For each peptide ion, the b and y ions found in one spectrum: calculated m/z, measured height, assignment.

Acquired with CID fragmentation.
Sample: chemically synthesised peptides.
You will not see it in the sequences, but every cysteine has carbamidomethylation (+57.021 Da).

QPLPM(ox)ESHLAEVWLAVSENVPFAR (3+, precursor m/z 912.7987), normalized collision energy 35
468.716 1 b_8++
490.277 47 y_4
589.346 6 y_5
625.298 2 b_11++
674.832 3 b_12++
694.870 2 y_12++
703.389 8 y_6
712.333 2 b_6
767.872 5 b_13++
799.365 4 b_7
808.925 2 y_14++
824.414 14 b_14++
832.431 12 y_7
844.444 2 y_15++
859.932 22 b_15++
900.986 10 y_16++
919.463 6 y_8
952.982 9 b_17++
1017.504 4 b_18++
1018.532 9 y_9
1074.525 11 b_19++
1077.553 1 y_19++
1089.569 8 y_10
1120.546 1 b_10
1124.059 100 b_20++
1151.070 1 y_20++
1172.586 2 b_21++
1202.653 3 y_11
1246.120 4 b_22++
1281.639 11 b_23++
1388.732 2 y_12
1800.964 1 y_16

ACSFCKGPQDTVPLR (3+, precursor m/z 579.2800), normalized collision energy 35
232.075 9 b_2
319.107 2 b_3
385.256 14 y_3
463.259 3 y_8++
484.324 2 y_4
518.721 4 b_9++
555.817 10 y_10++
585.372 3 y_5
626.758 4 b_11++
635.832 12 y_11++
676.292 7 b_12++
700.399 4 y_6
709.366 18 y_12++
752.882 100 y_13++
754.301 34 b_6
811.323 1 b_7

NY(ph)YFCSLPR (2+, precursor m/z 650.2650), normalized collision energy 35
272.172 68 y_2
358.080 61 b_2
385.256 17 y_3
390.197 8 y_6++
471.729 2 y_7++
472.288 62 y_4
521.143 50 b_3
593.244 12 y_8++
632.318 87 y_5
668.212 21 b_4
779.387 51 y_6
828.242 27 b_5
915.274 6 b_6
942.450 100 y_7
1028.358 35 b_7
1125.411 2 b_8
1185.480 2 y_8

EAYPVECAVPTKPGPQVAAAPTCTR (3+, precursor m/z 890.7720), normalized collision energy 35
634.298 5 y_5
663.335 6 y_13++
689.314 2 b_6
705.335 3 y_6
727.383 2 y_14++
776.372 4 y_7
777.906 2 y_15++
826.433 100 y_16++
847.409 3 y_8
849.345 2 b_7
875.967 13 y_17++
911.486 6 y_18++
912.453 2 b_17++
920.382 2 b_8
947.972 2 b_18++
983.491 2 b_19++
991.501 13 y_19++
1019.009 3 b_20++
1019.450 17 b_9
1056.022 10 y_20++
1105.556 2 y_21++
1154.083 17 y_22++
1325.663 2 y_13

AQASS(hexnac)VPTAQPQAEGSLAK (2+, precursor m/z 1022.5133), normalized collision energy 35
475.287 2 y_5
604.330 1 y_6
649.341 4 y_13++
675.367 1 y_7
698.875 2 y_14++
900.479 23 y_9
922.965 8 y_17++
1028.537 6 y_10
1099.574 3 y_11
1200.622 1 y_12
1297.675 100 y_13
1396.743 4 y_14

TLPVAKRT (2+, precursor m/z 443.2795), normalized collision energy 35
215.139 4 b_2
276.167 2 y_2
336.214 100 y_6++
383.750 4 b_7++
392.756 3 y_7++
404.262 1 y_3
475.299 7 y_4
574.367 2 y_5
671.420 19 y_6
766.493 1 b_7

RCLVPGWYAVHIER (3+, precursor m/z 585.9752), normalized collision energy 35
175.119 6 y_1
215.615 2 b_3++
277.656 26 y_4++
304.162 12 y_2
313.676 10 b_5++
327.190 13 y_5++
342.187 5 b_6++
362.709 19 y_6++
417.246 39 y_3
430.223 6 b_3
435.226 26 b_7++
444.240 36 y_7++
516.758 48 b_8++
529.292 89 b_4
537.280 11 y_8++
552.276 32 b_9++
554.305 100 y_4
565.791 6 y_9++
601.811 3 b_10++
614.317 29 y_10++
626.344 1 b_5
653.373 61 y_5
663.851 2 y_11++
670.340 30 b_11++
683.366 42 b_6
724.410 82 y_6
726.882 13 b_12++
791.403 27 b_13++
800.409 2 y_13++
869.445 55 b_7
887.473 41 y_7
1032.508 10 b_8
1073.553 1 y_8
1103.546 17 b_9
1130.574 3 y_9
1202.614 13 b_10
1227.627 2 y_10

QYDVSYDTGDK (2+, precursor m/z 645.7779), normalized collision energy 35
420.209 11 y_4
442.703 4 y_8++
506.225 4 b_4
535.236 18 y_5
698.299 25 y_6
785.331 100 y_7
884.400 7 y_8
999.427 14 y_9

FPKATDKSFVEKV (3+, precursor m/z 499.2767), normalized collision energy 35
222.634 2 b_4++
245.128 10 b_2
246.181 12 y_2
311.184 3 y_5++
354.700 11 y_6++
373.223 6 b_3
375.224 14 y_3
394.719 27 b_7++
418.747 18 y_7++
438.235 33 b_8++
444.261 20 b_4
474.292 38 y_4
476.261 8 y_8++
511.769 15 b_9++
526.785 5 y_9++
545.308 7 b_5
561.303 19 b_10++
562.303 21 y_10++
621.361 30 y_5
626.351 83 y_11++
660.335 30 b_6
674.877 47 y_12++
689.872 100 b_12++
708.393 40 y_6
788.430 28 b_7
836.488 2 y_7
875.462 1 b_8
1121.599 3 b_10
1123.599 1 y_10
1250.642 2 b_11
1251.694 2 y_11